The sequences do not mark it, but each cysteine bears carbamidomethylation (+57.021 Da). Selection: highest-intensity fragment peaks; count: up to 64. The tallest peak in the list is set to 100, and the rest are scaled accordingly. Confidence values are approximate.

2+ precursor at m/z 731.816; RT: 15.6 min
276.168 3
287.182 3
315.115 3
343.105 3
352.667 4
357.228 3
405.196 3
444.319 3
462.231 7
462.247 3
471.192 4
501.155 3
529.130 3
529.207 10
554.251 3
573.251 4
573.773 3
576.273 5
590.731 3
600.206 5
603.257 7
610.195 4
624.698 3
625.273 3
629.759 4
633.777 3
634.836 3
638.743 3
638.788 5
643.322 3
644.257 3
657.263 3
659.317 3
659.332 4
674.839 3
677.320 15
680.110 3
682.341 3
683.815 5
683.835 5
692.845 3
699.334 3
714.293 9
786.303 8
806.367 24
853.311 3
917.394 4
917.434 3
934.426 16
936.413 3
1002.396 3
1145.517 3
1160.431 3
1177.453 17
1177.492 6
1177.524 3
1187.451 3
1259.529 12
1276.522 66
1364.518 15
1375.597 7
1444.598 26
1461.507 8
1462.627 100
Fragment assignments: 276.168 -> y2 +TR; 462.231 -> y4 +GE; 576.273 -> y5 +N; 677.320 -> y6 +T; 806.367 -> y7 +E; 934.426 -> y8 +Q; 1177.453 -> y9 +Y(+79.97); 1276.522 -> y10 +V; 1375.597 -> y11 +V; 529.207 -> b4; 657.263 -> b5 +Q; 786.303 -> b6 +E; 1187.451 -> b10; 659.317 -> y6-H2O; 917.394 -> y8-NH3; 1160.431 -> y9-NH3; 629.759 -> y10-H2O++; 1462.627 -> parent; 600.206 -> int(VY(+79.97)QE)
Best hit: SVVY(+79.97)QETNGETR
Confidence: almost certain
Backbone bonds with an ion: 9 of 11
Taxon: Homo sapiens
Neutral mass: 1461.617 Da

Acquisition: The sample derives from Homo sapiens. Cleavage enzyme: trypsin.